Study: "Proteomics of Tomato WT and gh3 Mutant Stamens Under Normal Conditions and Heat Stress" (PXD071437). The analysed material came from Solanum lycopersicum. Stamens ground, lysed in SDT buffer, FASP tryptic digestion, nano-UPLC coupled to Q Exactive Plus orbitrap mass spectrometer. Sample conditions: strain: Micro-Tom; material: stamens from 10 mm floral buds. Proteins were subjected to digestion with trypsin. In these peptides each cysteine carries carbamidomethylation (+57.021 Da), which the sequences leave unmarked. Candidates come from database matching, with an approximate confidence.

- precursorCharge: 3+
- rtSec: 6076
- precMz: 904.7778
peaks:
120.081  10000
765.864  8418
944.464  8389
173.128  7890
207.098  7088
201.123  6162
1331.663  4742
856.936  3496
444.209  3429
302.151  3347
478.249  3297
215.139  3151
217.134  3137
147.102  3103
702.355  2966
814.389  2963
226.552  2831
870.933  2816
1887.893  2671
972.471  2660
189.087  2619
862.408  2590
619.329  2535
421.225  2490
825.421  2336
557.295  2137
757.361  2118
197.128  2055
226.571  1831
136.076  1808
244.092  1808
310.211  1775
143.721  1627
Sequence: TVDQIPMHVHGNSNPLFPFGFGLTS
Confidence: 90%
Formula: C124H182N32O35S
Precursor mass error: -1.9 ppm
Explained intensity: 72%
Backbone bonds with an ion: 8 of 24
Protein's organism: Solanum lycopersicum
Precursor neutral mass: 2711.312 Da
Residues whose order the peaks leave open: T1-V2, D3-Q4, P6-N14, P18-L23, T24-S25
Peaks accounted for: 120.081 imm F | 173.128 a2 | 189.087 y2-H2O | 197.128 internal LT-H2O | 201.123 b2 | 207.098 y2 | 215.139 internal LT | 244.092 internal DQ | 302.151 internal PFG | 444.209 b4 | 557.295 b5 | 619.329 internal PFGFGL | 757.361 b14-NH3²⁺ | 765.864 b14²⁺ | 814.389 b15²⁺ | 825.421 y8 | 862.408 b16-NH3²⁺ | 870.933 b16²⁺ | 944.464 b17²⁺ | 972.471 y9 | 1887.893 b17